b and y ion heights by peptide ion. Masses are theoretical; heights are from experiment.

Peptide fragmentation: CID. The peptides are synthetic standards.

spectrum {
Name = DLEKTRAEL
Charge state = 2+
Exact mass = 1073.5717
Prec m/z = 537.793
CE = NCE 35
M/Z & RelativeIntensity & annotation \\
943.484 & 5 & b8 \\
846.468 & 38 & y7 \\
814.442 & 8 & b7 \\
743.405 & 9 & b6 \\
717.425 & 70 & y6 \\
589.330 & 83 & y5 \\
587.304 & 7 & b5 \\
488.283 & 21 & y4 \\
486.256 & 6 & b4 \\
480.280 & 100 & y8^2 \\
472.246 & 87 & b8^2 \\
423.738 & 45 & y7^2 \\
407.725 & 9 & b7^2 \\
372.206 & 5 & b6^2 \\
359.216 & 18 & y6^2 \\
358.161 & 17 & b3 \\
332.182 & 3 & y3 \\
243.632 & 9 & b4^2 \\
229.118 & 30 & b2 \\
}

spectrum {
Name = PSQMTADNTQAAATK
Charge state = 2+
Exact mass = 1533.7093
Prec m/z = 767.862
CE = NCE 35
M/Z & RelativeIntensity & annotation \\
1437.664 & 6 & y14 \\
1388.611 & 5 & b14 \\
1287.563 & 28 & b13 \\
1222.573 & 56 & y12 \\
1216.526 & 17 & b12 \\
1145.489 & 12 & b11 \\
1091.533 & 100 & y11 \\
1074.452 & 25 & b10 \\
990.485 & 66 & y10 \\
946.393 & 5 & b9 \\
919.448 & 84 & y9 \\
845.346 & 6 & b8 \\
804.421 & 52 & y8 \\
731.303 & 77 & b7 \\
719.336 & 34 & y14^2 \\
690.378 & 12 & y7 \\
675.820 & 22 & y13^2 \\
616.276 & 22 & b6 \\
589.330 & 11 & y6 \\
546.270 & 3 & y11^2 \\
545.239 & 20 & b5 \\
461.272 & 31 & y5 \\
444.191 & 25 & b4 \\
402.714 & 2 & y8^2 \\
390.235 & 14 & y4 \\
319.198 & 25 & y3 \\
313.151 & 17 & b3 \\
248.160 & 14 & y2 \\
}

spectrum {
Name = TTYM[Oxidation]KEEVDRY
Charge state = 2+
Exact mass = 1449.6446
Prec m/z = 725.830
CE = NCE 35
M/Z & RelativeIntensity & annotation \\
1248.557 & 9 & y9 \\
1113.477 & 31 & b9 \\
1085.493 & 20 & y8 \\
998.450 & 12 & b8 \\
938.458 & 73 & y7 \\
899.382 & 20 & b7 \\
810.363 & 94 & y6 \\
770.339 & 17 & b6 \\
681.320 & 70 & y5 \\
675.306 & 23 & y10^2 \\
641.296 & 15 & b5 \\
635.293 & 75 & b10^2 \\
624.782 & 100 & y9^2 \\
552.278 & 50 & y4 \\
543.250 & 23 & y8^2 \\
513.201 & 13 & b4 \\
469.733 & 4 & y7^2 \\
453.209 & 27 & y3 \\
450.194 & 2 & b7^2 \\
366.166 & 9 & b3 \\
338.182 & 66 & y2 \\
321.152 & 4 & b5^2 \\
}